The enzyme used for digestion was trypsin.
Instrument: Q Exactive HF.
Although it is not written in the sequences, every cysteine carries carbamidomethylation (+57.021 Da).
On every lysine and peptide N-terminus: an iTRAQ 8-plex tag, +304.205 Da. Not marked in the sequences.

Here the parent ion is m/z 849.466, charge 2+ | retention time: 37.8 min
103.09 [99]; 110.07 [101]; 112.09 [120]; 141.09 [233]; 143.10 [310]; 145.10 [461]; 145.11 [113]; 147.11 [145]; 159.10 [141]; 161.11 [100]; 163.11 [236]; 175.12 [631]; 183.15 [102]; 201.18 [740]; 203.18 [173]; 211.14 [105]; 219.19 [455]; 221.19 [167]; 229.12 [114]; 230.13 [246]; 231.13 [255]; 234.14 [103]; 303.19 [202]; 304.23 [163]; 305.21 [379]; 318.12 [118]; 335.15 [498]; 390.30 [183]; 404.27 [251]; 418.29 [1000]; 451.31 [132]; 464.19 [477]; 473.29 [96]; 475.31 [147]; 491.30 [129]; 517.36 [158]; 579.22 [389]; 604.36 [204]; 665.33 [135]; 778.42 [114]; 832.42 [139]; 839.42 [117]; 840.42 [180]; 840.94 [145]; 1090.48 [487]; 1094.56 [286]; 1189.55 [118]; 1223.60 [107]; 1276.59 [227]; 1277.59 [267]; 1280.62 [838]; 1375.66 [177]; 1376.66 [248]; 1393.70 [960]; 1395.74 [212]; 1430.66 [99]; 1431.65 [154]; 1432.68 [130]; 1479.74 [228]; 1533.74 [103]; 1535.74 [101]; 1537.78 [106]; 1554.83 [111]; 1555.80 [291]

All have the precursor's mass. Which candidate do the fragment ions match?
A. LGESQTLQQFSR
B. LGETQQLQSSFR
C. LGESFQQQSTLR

Chosen: A (LGESQTLQQFSR). Number of matched b and y ions: 9 for A, 7 for B and 7 for C.

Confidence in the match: 90%
Ion assignments: 175.12 y1, 665.33 y5, 778.42 y6, 1094.56 y9, 1223.60 y10, 1280.62 y11, 418.29 b1, 475.31 b2, 604.36 b3, 390.30 a1, 840.94 parent-NH3++, 112.09 imm. R-NH3